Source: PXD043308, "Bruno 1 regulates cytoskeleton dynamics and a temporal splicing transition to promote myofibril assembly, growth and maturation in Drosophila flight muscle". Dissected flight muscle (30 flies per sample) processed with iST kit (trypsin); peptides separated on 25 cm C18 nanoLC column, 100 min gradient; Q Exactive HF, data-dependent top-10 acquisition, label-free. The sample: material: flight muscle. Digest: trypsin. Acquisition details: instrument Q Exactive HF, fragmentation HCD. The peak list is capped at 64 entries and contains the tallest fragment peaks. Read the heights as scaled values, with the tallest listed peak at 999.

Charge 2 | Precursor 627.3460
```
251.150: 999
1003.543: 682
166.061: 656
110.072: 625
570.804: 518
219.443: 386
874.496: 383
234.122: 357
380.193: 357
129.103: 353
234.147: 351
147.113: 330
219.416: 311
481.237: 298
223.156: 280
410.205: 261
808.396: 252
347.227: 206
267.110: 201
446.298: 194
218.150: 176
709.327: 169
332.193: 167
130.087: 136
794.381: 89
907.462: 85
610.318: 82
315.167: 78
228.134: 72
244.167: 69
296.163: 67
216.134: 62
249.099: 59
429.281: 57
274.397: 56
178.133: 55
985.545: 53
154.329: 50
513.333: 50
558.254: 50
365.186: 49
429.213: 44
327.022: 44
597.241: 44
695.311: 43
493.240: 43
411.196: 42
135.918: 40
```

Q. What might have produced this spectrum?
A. IHESGANVVLSK (high, 99%)

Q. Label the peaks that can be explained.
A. 110.072 (imm. H), 129.103 (y1-H2O), 130.087 (y1-NH3), 147.113 (y1), 216.134 (y2-H2O), 223.156 (a2), 234.147 (y2), 249.099 (internal HE-H2O), 251.150 (b2), 267.110 (internal HE), 347.227 (y3), 380.193 (b3), 446.298 (y4), 570.804 (y11(2+)), 709.327 (b7), 808.396 (b8), 874.496 (y9), 907.462 (b9), 1003.543 (y10)

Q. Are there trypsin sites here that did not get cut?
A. Zero missed sites.

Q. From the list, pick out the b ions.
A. b2, b3, b7, b8 and b9.